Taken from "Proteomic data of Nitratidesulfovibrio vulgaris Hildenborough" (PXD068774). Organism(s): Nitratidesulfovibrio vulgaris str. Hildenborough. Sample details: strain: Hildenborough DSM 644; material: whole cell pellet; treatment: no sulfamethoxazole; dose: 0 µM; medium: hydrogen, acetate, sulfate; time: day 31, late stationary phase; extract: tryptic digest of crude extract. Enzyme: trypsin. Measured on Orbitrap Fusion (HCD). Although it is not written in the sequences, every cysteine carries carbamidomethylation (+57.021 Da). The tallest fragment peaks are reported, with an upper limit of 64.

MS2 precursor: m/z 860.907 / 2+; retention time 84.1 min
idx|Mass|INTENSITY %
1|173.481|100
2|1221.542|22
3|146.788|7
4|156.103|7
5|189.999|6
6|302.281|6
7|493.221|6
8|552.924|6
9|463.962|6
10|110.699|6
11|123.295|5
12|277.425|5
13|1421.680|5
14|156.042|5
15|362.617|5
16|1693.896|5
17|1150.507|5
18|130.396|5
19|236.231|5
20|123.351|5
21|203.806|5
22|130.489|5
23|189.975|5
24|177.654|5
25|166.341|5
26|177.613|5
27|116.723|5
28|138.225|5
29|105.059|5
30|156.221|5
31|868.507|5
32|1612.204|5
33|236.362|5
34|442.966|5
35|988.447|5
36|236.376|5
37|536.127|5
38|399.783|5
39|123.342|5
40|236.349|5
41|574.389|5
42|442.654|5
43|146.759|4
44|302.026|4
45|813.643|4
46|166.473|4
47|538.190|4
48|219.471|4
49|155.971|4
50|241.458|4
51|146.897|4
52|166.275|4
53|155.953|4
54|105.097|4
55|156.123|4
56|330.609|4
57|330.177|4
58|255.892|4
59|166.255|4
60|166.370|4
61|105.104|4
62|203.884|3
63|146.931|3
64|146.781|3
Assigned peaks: 1150.507 is y9 | 1221.542 is y10 | 1421.680 is y12
Rank 1: DALSIAEECITLDDR
ID confidence: tentative
Neutral mass: 1719.799 Da